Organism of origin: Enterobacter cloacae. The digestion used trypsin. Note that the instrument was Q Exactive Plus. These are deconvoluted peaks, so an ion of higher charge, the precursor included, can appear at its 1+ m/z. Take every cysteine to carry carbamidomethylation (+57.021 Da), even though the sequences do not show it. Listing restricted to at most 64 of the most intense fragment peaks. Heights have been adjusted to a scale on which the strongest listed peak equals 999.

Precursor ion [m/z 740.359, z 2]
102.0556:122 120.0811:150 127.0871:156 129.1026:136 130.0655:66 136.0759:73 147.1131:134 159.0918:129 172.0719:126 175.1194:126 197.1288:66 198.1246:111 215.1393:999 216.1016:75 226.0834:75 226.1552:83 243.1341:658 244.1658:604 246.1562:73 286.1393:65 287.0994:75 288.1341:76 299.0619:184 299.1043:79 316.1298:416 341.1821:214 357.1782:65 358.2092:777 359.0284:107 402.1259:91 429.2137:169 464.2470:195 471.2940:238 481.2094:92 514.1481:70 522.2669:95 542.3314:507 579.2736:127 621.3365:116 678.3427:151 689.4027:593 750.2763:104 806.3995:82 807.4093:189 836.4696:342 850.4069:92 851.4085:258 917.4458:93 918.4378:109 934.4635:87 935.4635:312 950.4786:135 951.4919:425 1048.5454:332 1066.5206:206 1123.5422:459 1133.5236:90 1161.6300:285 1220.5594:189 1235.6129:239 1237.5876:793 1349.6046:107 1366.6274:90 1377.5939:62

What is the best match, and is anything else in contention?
{"LENGDDFFAINPK": "99%"}

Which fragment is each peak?
ion	m/z
a2	215.14
y11	1237.59
y3	358.21
b2	243.13
y2	244.17
y6	689.40
y5	542.33
y10	1123.54
y8	951.49
y7	836.47
y4	471.29
y3-NH3	341.18
y9	1066.52
y11-NH3	1220.56
imm F	120.08
y1-H2O	129.10
y1	147.11
int(NG)	172.07
imm E	102.06
y12-NH3	1349.60
int(DFFA)	481.21
int(NGDD)	402.13
y12	1366.63
y8-NH3	934.46
y2-H2O	226.16
int(NGD)	287.10
b3	357.18

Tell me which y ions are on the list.
y1, y2, y3, y4, y5, y6, y7, y8, y9, y10, y11 and y12.

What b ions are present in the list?
b2 and b3.

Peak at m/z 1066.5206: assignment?
Assignment for m/z 1066.5206: y9, i.e. the last 9 residues (DDFFAINPK), charge 1+.

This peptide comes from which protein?
Glutathione S-transferase (TUM16652_02920, A0ABD0BNZ3), residues 37 to 49; it is shared, with other genes numbering 1.